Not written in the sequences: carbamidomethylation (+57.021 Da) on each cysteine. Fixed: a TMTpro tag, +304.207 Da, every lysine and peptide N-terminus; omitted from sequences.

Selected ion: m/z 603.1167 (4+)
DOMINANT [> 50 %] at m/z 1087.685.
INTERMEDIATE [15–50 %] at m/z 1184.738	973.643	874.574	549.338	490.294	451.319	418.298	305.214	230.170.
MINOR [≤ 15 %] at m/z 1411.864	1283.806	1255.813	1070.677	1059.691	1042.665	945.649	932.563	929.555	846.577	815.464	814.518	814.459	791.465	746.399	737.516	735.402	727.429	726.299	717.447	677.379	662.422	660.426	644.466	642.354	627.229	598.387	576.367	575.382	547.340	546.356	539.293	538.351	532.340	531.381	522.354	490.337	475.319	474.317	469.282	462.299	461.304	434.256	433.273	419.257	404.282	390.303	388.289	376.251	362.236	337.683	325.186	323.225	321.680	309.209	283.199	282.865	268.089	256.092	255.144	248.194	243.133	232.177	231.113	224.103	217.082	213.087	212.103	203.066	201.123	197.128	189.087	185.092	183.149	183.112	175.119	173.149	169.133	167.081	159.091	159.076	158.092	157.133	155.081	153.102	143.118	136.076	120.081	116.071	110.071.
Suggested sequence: KHVNPVQALSEFK (prob. 99%)
Formula: C92[13C]21H184N22[15N]6O28
Monoisotopic mass: 2408.4362 Da
Precursor mass error: +0.6 ppm
Intensity explained: 49%
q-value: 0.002
From protein: Catenin alpha-1 (Ctnna1, P26231)
Location: 889-901
Precursor neutral mass: 2408.438 Da
Residues the ladder does not order: A8-L9
Labelled peaks: 110.071 -> imm. H | 120.081 -> imm. F | 169.133 -> internal PV-28 | 183.112 -> internal LS-18 | 189.087 -> internal SE-28 | 197.128 -> internal PV | 201.123 -> internal LS | 212.103 -> internal NP | 217.082 -> internal SE | 305.214 -> whole tag | 325.186 -> internal PVQ | 451.319 -> y1 | 598.387 -> y2 | 727.429 -> y3 | 737.516 -> b1 | 814.459 -> y4 | 846.577 -> a2 | 874.574 -> b2 | 945.649 -> a3 | 973.643 -> b3 | 1059.691 -> a4 | 1087.685 -> b4 | 1184.738 -> b5 | 1255.813 -> a6 | 1283.806 -> b6 | 1411.864 -> b7

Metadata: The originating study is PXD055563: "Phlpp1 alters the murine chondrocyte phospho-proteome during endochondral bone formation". Species of origin: Mus musculus. Recorded for this sample: material: chondrocytes; extract: total protein (unenriched); fraction: 07. The digestion used trypsin. For these measurements the instrument was Orbitrap Fusion Lumos.